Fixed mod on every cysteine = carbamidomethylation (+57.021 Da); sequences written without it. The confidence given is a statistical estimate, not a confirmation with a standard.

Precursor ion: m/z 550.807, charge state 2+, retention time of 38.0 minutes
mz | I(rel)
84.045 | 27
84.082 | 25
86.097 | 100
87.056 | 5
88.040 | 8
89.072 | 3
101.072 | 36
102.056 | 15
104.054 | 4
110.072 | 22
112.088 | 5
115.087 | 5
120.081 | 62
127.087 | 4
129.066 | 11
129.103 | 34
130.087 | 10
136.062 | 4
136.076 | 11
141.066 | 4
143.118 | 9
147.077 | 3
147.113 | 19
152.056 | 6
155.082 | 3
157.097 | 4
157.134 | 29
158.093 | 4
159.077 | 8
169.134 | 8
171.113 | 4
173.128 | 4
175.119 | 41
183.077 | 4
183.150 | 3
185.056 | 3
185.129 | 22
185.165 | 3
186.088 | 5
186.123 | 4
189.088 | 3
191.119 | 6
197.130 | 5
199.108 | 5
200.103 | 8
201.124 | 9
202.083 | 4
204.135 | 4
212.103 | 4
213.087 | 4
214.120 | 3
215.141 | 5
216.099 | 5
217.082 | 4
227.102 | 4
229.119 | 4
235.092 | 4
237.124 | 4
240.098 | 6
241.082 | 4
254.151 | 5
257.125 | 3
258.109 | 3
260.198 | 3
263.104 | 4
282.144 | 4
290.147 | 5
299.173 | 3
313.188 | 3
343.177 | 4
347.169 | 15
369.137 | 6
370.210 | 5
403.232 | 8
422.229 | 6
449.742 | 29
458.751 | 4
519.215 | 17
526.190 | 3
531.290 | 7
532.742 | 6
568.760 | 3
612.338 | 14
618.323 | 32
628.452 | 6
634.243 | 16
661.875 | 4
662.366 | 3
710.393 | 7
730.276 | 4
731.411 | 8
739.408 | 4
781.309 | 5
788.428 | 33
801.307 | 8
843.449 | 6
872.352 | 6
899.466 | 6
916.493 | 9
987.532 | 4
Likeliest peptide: LAQGISQLDR
Match probability: 0.99
Modifications: none | Elemental formula: C46H81N15O16 | Matched intensity: 43% | Bonds covered: 9 of 9 | Species: Homo sapiens | Measured neutral mass: 1099.599 Da
Annotated peaks: 175.119 is y1, 290.147 is y2, 403.232 is y3, 531.290 is y4, 618.323 is y5, 731.411 is y6, 788.428 is y7, 916.493 is y8, 458.751 is y8²⁺, 987.532 is y9, 185.129 is b2, 313.188 is b3, 370.210 is b4, 158.093 is y1-NH3, 899.466 is y8-NH3, 449.742 is y8-H2O²⁺, 157.134 is a2, 257.125 is internal AQG, 299.173 is internal QGI, 84.045 is imm(Q-NH3), 86.097 is imm(L/I), 88.040 is imm(D), 101.072 is imm(Q), 112.088 is imm(R-NH3)
Likely also present: SGEHDFGAAFDGDGDR, charge 3, m/z 551.56; its peaks: 347.169 is y3, 519.215 is y5, 526.190 is b5, 634.243 is y6, 781.309 is y7, 872.352 is b9

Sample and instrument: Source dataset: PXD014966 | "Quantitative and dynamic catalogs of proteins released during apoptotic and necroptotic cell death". Taxonomy: Homo sapiens. The study maps proteins released by human myeloid cells undergoing TNF-induced apoptosis or necroptosis using label-free proteomics in time-course experiments. These runs are total proteomes of cells treated with vehicle, a caspase inhibitor, or TNF plus a SMAC mimetic for 1 to 7 hours. Conditions of this sample: treatment: vehicle (DMSO); time: 7 h; method: label-free. Proteins were proteolysed with trypsin. Fragmentation was carried out by HCD.